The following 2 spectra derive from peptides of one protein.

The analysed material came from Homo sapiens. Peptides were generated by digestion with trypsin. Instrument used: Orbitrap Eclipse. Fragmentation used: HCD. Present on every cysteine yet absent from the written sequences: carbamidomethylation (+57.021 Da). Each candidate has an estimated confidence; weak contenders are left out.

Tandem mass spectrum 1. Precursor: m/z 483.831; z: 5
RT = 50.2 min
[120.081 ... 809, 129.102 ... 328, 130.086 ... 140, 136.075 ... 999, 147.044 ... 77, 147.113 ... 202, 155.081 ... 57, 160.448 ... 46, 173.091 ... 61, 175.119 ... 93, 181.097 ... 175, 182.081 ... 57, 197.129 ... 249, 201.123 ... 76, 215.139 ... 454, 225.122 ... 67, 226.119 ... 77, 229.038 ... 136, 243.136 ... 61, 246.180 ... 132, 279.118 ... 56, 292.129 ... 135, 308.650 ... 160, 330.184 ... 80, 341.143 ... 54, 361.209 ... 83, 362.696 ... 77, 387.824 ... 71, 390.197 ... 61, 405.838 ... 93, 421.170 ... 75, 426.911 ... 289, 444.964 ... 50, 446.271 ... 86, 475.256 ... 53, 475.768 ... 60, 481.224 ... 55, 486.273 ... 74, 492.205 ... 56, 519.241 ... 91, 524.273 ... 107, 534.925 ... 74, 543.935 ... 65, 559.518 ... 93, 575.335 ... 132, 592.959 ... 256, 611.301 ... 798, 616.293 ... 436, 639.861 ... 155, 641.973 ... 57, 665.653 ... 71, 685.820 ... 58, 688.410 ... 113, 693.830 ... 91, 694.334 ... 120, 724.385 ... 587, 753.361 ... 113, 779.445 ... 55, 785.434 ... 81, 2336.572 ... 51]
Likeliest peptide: YQEAFFDKDYINKHPGDAEK
Probability correct: 0.99
Other candidates: nothing close
Peak annotations:
[120.081 ... 809 immonium F, 129.102 ... 328 y1-H2O, 130.086 ... 140 y1-NH3, 136.075 ... 999 immonium Y, 147.044 ... 77 unassigned, 147.113 ... 202 y1, 155.081 ... 57 unassigned, 160.448 ... 46 unassigned, 173.091 ... 61 unassigned, 175.119 ... 93 unassigned, 181.097 ... 175 unassigned, 182.081 ... 57 unassigned, 197.129 ... 249 unassigned, 201.123 ... 76 unassigned, 215.139 ... 454 unassigned, 225.122 ... 67 unassigned, 226.119 ... 77 unassigned, 229.038 ... 136 unassigned, 243.136 ... 61 unassigned, 246.180 ... 132 unassigned, 279.118 ... 56 unassigned, 292.129 ... 135 b2, 308.650 ... 160 y6 2+, 330.184 ... 80 unassigned, 341.143 ... 54 internal PGDA, 361.209 ... 83 unassigned, 362.696 ... 77 unassigned, 387.824 ... 71 unassigned, 390.197 ... 61 unassigned, 405.838 ... 93 unassigned, 421.170 ... 75 b3, 426.911 ... 289 unassigned, 444.964 ... 50 unassigned, 446.271 ... 86 unassigned, 475.256 ... 53 unassigned, 475.768 ... 60 unassigned, 481.224 ... 55 unassigned, 486.273 ... 74 unassigned, 492.205 ... 56 b4, 519.241 ... 91 y5, 524.273 ... 107 unassigned, 534.925 ... 74 unassigned, 543.935 ... 65 y14 3+, 559.518 ... 93 unassigned, 575.335 ... 132 unassigned, 592.959 ... 256 y15 3+, 611.301 ... 798 unassigned, 616.293 ... 436 y6, 639.861 ... 155 unassigned, 641.973 ... 57 y16 3+, 665.653 ... 71 y17 3+, 685.820 ... 58 unassigned, 688.410 ... 113 unassigned, 693.830 ... 91 y12 2+, 694.334 ... 120 y12 2+ M+1, 724.385 ... 587 unassigned, 753.361 ... 113 y7, 779.445 ... 55 unassigned, 785.434 ... 81 unassigned, 2336.572 ... 51 unassigned]

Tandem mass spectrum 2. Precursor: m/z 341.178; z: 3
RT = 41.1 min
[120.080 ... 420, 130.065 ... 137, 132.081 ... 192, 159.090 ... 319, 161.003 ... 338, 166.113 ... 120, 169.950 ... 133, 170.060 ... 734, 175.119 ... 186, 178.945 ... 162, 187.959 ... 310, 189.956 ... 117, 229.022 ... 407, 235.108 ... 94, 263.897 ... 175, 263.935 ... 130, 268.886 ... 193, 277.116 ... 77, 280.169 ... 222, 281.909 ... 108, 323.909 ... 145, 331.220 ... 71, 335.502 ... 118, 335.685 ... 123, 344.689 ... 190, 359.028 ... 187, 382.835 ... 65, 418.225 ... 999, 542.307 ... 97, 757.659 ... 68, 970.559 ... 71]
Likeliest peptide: WFEVERR
Probability correct: 0.99
Other candidates: nothing close
Peak annotations:
[120.080 ... 420 immonium F, 130.065 ... 137 unassigned, 132.081 ... 192 unassigned, 159.090 ... 319 immonium W, 161.003 ... 338 unassigned, 166.113 ... 120 y2 2+, 169.950 ... 133 unassigned, 170.060 ... 734 unassigned, 175.119 ... 186 y1, 178.945 ... 162 unassigned, 187.959 ... 310 unassigned, 189.956 ... 117 unassigned, 229.022 ... 407 unassigned, 235.108 ... 94 unassigned, 263.897 ... 175 unassigned, 263.935 ... 130 unassigned, 268.886 ... 193 unassigned, 277.116 ... 77 internal FE, 280.169 ... 222 y4 2+, 281.909 ... 108 unassigned, 323.909 ... 145 unassigned, 331.220 ... 71 y2, 335.502 ... 118 precursor-NH3 3+, 335.685 ... 123 y5-H2O 2+, 344.689 ... 190 y5 2+, 359.028 ... 187 unassigned, 382.835 ... 65 unassigned, 418.225 ... 999 y6 2+, 542.307 ... 97 y4-NH3, 757.659 ... 68 unassigned, 970.559 ... 71 unassigned]

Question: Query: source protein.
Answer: Dedicator of cytokinesis protein 3 (DOCK3, Q8IZD9).